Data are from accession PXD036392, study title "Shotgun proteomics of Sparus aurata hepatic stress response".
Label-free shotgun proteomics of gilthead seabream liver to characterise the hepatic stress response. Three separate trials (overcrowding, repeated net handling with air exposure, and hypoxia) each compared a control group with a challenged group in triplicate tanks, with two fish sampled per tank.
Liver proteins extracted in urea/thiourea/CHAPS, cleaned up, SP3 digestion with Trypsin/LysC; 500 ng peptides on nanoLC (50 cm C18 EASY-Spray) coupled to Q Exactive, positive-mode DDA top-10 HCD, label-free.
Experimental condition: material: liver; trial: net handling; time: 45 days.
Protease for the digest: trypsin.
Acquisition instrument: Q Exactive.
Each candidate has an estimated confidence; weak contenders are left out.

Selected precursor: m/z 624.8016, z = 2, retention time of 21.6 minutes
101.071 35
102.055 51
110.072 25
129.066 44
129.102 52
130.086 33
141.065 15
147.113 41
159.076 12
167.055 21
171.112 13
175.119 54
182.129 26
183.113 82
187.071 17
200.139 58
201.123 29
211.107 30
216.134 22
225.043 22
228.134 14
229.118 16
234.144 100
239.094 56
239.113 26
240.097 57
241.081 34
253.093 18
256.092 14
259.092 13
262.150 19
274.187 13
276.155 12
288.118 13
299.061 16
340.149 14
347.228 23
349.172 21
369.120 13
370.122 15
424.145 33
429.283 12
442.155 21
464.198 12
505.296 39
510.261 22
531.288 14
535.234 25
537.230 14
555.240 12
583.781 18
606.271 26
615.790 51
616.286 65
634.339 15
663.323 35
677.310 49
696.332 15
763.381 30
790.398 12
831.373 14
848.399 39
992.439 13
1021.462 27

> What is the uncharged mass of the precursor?
With 1.00728 as the proton mass, (m/z − 1.00728) × 2 = 1247.589 Da.

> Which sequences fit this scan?
QVEEEEGTISK, probability 0.99

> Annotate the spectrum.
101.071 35 a1
102.055 51 Imm-E
110.072 25 none
129.066 44 none
129.102 52 y1-H2O
130.086 33 y1-NH3
141.065 15 none
147.113 41 y1
159.076 12 none
167.055 21 none
171.112 13 none
175.119 54 none
182.129 26 none
183.113 82 none
187.071 17 none
200.139 58 a2
201.123 29 none
211.107 30 b2-NH3
216.134 22 y2-H2O
225.043 22 none
228.134 14 b2
229.118 16 none
234.144 100 y2
239.094 56 none
239.113 26 none
240.097 57 none
241.081 34 none
253.093 18 none
256.092 14 none
259.092 13 none
262.150 19 none
274.187 13 none
276.155 12 none
288.118 13 internal-EGT
299.061 16 none
340.149 14 b3-NH3
347.228 23 y3
349.172 21 none
369.120 13 none
370.122 15 none
424.145 33 none
429.283 12 none
442.155 21 none
464.198 12 none
505.296 39 y5
510.261 22 none
531.288 14 none
535.234 25 none
537.230 14 none
555.240 12 none
583.781 18 none
606.271 26 none
615.790 51 p-H2O++
616.286 65 p-NH3++
634.339 15 y6
663.323 35 none
677.310 49 none
696.332 15 none
763.381 30 y7
790.398 12 none
831.373 14 none
848.399 39 none
992.439 13 none
1021.462 27 y9

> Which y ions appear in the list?
y1, y2, y3, y5, y6, y7 and y9.

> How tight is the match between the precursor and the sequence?
The theoretical value, m/z 624.8013, yields a relative error of +0.4 ppm.